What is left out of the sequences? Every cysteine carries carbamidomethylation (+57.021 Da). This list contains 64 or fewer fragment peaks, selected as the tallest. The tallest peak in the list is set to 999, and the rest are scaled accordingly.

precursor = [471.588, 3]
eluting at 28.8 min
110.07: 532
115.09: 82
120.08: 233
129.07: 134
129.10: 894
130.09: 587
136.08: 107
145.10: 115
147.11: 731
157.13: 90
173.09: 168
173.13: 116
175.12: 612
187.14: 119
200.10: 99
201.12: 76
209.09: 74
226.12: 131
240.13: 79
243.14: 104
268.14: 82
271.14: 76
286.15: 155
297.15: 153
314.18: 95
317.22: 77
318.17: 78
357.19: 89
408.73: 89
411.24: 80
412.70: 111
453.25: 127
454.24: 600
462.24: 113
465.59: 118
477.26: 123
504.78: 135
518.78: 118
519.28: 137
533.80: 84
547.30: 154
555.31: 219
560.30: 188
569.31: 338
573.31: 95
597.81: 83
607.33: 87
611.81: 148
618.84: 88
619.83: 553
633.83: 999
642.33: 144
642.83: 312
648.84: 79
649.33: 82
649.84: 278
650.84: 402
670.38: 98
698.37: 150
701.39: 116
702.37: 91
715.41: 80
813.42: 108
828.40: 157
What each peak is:
y1: 147.11
y10²⁺: 573.31
b2: 268.14
b7²⁺: 412.70
b8²⁺: 462.24
b9²⁺: 518.78
b10²⁺: 569.31
b11²⁺: 633.83
y1-H2O: 129.10
y1-NH3: 130.09
b10-H2O²⁺: 560.30
parent-H2O³⁺: 465.59
b9²⁺ isotope: 519.28
Suggested sequence: [Gln->pyro-Glu]-QRAEAERVLTEK, 95%
Modified residues: cyclisation to pyroglutamate on the N-terminus | Formula: C59H101N19O21 | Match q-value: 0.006 | Protein match: Plectin (Plec, Q9QXS1) | Position in protein: 1972-1983 | Precursor neutral mass: 1411.742 Da | Order not fixed by the main ion series: Q1-R2, A3-R7

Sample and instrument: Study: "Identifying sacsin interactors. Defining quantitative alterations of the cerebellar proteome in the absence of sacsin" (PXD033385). The study covers Homo sapiens and Mus musculus. Cleaved with trypsin. The spectra were recorded with HCD fragmentation.